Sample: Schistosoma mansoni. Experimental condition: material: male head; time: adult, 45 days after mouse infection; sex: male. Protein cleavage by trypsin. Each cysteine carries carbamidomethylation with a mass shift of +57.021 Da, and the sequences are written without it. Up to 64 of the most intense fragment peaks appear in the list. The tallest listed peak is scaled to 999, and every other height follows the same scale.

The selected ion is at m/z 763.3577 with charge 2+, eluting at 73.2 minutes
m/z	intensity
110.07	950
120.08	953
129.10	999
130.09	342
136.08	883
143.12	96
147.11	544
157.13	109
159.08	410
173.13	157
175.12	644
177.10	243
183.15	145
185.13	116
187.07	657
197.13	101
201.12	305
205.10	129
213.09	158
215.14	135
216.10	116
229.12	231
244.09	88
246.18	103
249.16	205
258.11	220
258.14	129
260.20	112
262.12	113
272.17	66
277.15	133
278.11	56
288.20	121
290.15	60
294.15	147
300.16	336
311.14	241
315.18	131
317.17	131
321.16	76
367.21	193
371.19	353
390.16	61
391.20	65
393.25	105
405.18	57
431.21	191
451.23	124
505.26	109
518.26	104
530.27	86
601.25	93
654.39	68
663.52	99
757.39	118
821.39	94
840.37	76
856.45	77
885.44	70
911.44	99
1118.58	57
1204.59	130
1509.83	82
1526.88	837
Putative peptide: DAASGGFVNLYHM(ox)K, probability 90%
Formula: C67H100N18O21S; Theoretical neutral mass: 1524.7031 Da; Precursor mass error: -1.5 ppm; Backbone bonds with an ion: 6 of 13
Fragment matches: 110.07 [immonium H], 120.08 [immonium F], 129.10 [y1-18], 130.09 [y1-17], 136.08 [immonium Y], 147.11 [y1], 159.08 [a2], 187.07 [b2], 216.10 [internal ASG], 258.11 [b3], 262.12 [internal GGF], 294.15 [y2], 367.21 [y3-64], 391.20 [internal NLY], 431.21 [y3], 530.27 [y4-64], 757.39 [y6-64], 821.39 [y6]